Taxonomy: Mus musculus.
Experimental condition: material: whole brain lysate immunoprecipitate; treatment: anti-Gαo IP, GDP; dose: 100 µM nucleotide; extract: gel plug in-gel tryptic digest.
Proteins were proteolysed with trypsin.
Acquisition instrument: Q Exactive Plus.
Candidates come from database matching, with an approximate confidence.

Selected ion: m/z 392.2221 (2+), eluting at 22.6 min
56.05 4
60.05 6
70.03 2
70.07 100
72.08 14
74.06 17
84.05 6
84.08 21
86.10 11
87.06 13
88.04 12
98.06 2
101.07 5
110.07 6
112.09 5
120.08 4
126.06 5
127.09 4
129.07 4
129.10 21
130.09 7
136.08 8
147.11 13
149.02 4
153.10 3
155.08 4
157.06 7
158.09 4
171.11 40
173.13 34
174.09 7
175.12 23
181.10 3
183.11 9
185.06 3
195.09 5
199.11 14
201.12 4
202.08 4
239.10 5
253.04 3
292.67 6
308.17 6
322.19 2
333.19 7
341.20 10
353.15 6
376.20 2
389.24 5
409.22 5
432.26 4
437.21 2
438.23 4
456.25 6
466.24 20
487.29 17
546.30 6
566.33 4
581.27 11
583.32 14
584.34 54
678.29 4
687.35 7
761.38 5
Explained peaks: imm. V at 72.08 | a1 at 74.06 | imm. E-H2O at 84.05 | imm. K-NH3 at 84.08 | imm. L/I at 86.10 | imm. H at 110.07 | y1-H2O at 129.10 | y1-NH3 at 130.09 | y1 at 147.11 | a2 at 173.13 | b2-H2O at 183.11 | b2 at 201.12 | int GHL at 308.17 | y6-NH3++ at 333.19 | y3 at 389.24 | int GHLE at 437.21 | y5 at 583.32
First choice: TVGHLEK, probability 40% / TPPPGSVK selected as M+1, probability 10%
Another sequence also explains some of the peaks.
Measured neutral mass: 782.430 Da